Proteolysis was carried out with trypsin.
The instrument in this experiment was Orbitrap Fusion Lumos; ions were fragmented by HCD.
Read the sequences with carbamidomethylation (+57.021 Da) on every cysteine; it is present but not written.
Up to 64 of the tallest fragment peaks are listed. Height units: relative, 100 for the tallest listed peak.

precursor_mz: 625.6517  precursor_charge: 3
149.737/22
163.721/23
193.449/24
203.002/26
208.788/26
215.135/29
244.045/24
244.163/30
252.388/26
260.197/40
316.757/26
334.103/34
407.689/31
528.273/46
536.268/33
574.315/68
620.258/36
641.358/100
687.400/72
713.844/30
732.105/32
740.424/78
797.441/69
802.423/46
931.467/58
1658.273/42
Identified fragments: 260.197 is y(2), 334.103 is int GM(ox)E, 528.273 is b(6), 574.315 is y(5), 641.358 is b(7), 687.400 is y(6), 740.424 is b(8), 797.441 is b(9), 802.423 is y(7), 931.467 is y(8)
Assignment: KAAGAELVGM(ox)EDLADQIK 99%
Mass error: -6.5 ppm
Share of listed intensity explained: 57%
Cleavages seen: 9 of 17
Specificity: one end was not made by the enzyme